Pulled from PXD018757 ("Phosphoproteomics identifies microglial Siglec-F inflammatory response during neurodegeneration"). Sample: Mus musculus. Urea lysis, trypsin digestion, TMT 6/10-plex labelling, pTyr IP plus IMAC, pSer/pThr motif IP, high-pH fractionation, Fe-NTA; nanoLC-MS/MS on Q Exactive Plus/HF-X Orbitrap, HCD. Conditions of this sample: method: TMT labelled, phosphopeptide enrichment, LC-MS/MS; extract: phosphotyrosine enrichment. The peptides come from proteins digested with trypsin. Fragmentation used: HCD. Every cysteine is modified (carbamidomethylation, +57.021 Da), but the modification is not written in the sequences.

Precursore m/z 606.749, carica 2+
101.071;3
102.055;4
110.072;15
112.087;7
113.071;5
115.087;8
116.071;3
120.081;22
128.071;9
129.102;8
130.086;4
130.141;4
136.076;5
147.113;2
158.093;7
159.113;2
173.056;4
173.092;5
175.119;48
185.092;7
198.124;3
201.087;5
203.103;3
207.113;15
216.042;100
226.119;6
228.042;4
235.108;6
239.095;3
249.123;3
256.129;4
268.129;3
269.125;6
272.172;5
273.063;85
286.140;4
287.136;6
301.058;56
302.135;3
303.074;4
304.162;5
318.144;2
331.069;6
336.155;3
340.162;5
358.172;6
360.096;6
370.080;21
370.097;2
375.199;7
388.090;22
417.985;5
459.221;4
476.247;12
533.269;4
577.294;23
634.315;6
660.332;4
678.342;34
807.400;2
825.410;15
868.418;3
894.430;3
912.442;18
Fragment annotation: 175.12: y1; 304.16: y2; 375.20: y3; 476.25: y4; 577.29: y5; 678.34: y6; 825.41: y7; 912.44: y8; 301.06: b2; 388.09: b3; 158.09: y1-NH3; 287.14: y2-NH3; 358.17: y3-NH3; 459.22: y4-NH3; 660.33: y6-H2O; 807.40: y7-H2O; 894.43: y8-H2O; 370.08: b3-H2O; 273.06: a2; 360.10: a3; 173.09: int. TA; 185.09: int. TT-H2O; 201.09: int. AE; 203.10: int. TT; 207.11: int. SF-CO; 235.11: int. SF; 249.12: int. FT; 302.14: int. TAE; 303.07: int. Y[Phospho]S-CO; 318.14: int. SFT-H2O; 331.07: int. Y[Phospho]S; 336.16: int. SFT; 102.06: imm(E); 112.09: imm(R-NH3); 120.08: imm(F); 136.08: imm(Y); 216.04: imm(Y(ph))
Leading candidate: GY[Phospho]SFTTTAER
Confidence in the match: 0.99
Modified residues: phosphorylation on Y2; Monoisotopic mass: 1211.4860 Da; Cleavages seen: 8 of 9; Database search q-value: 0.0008; Observed mass: 1211.483 Da